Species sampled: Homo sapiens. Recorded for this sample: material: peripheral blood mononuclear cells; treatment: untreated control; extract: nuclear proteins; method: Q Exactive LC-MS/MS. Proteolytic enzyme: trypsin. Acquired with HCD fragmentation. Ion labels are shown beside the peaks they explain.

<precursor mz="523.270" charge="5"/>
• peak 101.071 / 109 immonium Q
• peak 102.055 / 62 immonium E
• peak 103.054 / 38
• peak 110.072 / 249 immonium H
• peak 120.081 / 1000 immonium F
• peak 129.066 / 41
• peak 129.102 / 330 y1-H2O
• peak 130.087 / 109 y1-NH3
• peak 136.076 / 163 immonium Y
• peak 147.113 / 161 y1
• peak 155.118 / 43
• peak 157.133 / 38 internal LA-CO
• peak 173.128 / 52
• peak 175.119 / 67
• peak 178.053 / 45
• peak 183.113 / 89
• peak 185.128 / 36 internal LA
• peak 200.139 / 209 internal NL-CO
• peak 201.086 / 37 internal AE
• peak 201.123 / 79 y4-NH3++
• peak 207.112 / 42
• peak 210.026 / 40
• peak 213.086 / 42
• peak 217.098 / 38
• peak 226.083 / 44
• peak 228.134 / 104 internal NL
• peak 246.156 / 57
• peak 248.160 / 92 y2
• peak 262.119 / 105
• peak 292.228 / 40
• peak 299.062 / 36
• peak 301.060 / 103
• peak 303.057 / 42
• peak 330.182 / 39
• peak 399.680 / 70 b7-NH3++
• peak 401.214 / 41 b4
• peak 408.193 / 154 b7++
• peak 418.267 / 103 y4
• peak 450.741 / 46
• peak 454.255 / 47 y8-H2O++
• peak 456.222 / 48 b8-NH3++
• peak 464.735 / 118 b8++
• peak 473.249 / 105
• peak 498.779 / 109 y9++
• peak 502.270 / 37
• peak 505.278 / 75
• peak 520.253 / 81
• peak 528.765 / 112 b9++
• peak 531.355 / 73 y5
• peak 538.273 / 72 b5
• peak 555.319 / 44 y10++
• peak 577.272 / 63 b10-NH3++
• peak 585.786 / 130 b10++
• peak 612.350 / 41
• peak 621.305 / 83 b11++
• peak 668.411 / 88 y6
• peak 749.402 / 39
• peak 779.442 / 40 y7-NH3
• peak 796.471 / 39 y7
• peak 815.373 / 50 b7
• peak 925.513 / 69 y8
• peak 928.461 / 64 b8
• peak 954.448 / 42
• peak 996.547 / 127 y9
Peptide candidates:
1. KSNAHYNLQNAFN[Deamidated]LAEQHLGLTK (highly likely, 95%)
Matched intensity: 76%; Cleavages seen: 16 of 22; Protein: Spectrin beta chain, non-erythrocytic 1 (SPTBN1, Q01082); Protein positions: 227-249; Taxon: Homo sapiens